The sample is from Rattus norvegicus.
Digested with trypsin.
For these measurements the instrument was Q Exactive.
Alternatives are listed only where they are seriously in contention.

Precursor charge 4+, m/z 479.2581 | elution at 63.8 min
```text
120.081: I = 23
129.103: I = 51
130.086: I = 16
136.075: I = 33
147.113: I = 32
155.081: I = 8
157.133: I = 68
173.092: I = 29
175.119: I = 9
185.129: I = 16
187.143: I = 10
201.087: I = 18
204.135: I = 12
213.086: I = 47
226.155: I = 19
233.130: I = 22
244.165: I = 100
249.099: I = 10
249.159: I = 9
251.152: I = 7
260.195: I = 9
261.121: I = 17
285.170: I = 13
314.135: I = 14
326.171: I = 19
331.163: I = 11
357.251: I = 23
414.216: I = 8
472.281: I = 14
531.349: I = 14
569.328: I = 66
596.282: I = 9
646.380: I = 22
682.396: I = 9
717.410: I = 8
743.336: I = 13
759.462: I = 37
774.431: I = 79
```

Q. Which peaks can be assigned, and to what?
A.
| m/z | ion |
|---|---|
| 147.113 | y1 +K |
| 244.165 | y2 +P |
| 357.251 | y3 +L |
| 472.281 | y4 +D |
| 569.328 | y5 +P |
| 285.170 | y5(2+) |
| 331.163 | b3 +KSD |
| 596.282 | b5 +QH |
| 129.103 | y1-H2O |
| 130.086 | y1-NH3 |
| 226.155 | y2-H2O |
| 314.135 | b3-NH3 |
| 326.171 | internal-PDL |
| 120.081 | imm(F) |
| 136.075 | imm(Y) |

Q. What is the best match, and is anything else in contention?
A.
1. KSDQHFKPYLTPDLPK	firm, 99%

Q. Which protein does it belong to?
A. Ectonucleotide pyrophosphatase/phosphodiesterase family member 3 (Enpp3, P97675), residues 431 to 446.